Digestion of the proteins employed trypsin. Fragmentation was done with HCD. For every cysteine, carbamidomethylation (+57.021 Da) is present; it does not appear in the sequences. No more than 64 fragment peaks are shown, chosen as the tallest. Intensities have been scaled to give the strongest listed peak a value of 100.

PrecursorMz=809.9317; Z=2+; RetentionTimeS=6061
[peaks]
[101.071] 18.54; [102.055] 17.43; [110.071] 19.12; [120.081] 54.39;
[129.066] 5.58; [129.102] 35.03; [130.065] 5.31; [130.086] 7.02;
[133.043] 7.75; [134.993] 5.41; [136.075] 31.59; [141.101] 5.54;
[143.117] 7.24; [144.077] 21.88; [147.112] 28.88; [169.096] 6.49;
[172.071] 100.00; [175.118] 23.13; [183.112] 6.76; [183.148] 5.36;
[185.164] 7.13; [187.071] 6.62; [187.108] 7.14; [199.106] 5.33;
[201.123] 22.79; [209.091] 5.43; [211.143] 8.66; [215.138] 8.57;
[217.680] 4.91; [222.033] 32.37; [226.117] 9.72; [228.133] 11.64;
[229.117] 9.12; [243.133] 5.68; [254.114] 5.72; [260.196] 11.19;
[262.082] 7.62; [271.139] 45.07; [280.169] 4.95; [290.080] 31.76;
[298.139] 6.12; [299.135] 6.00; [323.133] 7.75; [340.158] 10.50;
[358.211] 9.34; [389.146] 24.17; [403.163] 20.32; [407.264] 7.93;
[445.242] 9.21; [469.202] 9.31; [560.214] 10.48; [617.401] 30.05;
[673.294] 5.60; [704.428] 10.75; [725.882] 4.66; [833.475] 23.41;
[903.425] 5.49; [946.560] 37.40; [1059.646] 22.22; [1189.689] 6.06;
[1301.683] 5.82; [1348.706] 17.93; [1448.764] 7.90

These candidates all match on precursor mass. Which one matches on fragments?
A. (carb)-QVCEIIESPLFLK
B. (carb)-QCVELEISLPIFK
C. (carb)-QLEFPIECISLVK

Candidate A.

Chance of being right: 99%
Ions assigned: b1 (172.07), imm. F (120.08), b2 (271.14), y8 (946.56), y1-18 (129.10), int CE (290.08), y5 (617.40), y1 (147.11), int VCE (389.15), y7 (833.48), y9 (1059.65), a1 (144.08), int CEI (403.16), imm. Q (101.07), y11 (1348.71), imm. E (102.06), y2 (260.20), y6 (704.43), b4 (560.21), int PLF (358.21), int SPLF (445.24), int PL (211.14), int EI-28 (215.14), y3 (407.26), imm. C(cam) (133.04), y1-17 (130.09), b2-17 (254.11), int EI (243.13), b5 (673.29), int PL-28 (183.15)